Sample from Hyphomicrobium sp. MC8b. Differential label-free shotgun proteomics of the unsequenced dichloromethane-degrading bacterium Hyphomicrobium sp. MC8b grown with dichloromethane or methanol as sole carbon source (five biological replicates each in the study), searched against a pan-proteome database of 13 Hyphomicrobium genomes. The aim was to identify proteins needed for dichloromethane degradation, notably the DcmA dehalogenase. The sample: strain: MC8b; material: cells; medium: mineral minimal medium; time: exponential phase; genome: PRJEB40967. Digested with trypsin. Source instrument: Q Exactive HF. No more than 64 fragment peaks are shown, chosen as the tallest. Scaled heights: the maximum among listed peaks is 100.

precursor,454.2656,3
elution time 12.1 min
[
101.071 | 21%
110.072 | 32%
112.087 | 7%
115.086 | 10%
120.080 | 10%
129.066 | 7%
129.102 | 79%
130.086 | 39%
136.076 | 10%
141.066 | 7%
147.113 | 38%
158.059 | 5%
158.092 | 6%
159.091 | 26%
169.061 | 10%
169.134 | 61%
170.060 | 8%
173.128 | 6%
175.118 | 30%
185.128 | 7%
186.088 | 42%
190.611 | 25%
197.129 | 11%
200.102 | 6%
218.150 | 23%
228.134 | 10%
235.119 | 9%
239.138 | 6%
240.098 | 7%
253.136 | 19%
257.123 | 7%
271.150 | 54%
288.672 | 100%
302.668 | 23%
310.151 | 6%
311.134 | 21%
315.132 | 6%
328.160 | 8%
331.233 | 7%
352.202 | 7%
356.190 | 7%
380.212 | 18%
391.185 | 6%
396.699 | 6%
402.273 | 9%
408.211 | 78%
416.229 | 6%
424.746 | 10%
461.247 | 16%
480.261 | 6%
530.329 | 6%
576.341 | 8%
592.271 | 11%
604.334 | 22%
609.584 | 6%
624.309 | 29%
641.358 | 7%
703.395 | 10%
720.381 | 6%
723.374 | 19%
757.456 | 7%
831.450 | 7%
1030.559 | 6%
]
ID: GGRHPVVQQALAK
Confidence: high, 99%
Modified residues: none
Elemental formula: C59H101N21O16
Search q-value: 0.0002
Neutral mass: 1359.775 Da
Order taken from the database: G1-R3
Marked peaks: y(1) (147.11), y(2) (218.15), y(3) (331.23), y(4) (402.27), y(5) (530.33), y(7) (757.46), b(3) (271.15), b(4) (408.21), b(5)++ (253.14), b(6) (604.33), b(6)++ (302.67), b(7) (703.40), b(7)++ (352.20), b(8) (831.45), b(8)++ (416.23), b(9)++ (480.26), b(10) (1030.56), y(1)-H2O (129.10), y(1)-NH3 (130.09), y(6)-NH3 (641.36), b(4)-NH3 (391.19), a(4) (380.21), int QQA (328.16), int VQQ (356.19), Q immonium (101.07), H immonium (110.07), R-NH3 immonium (112.09)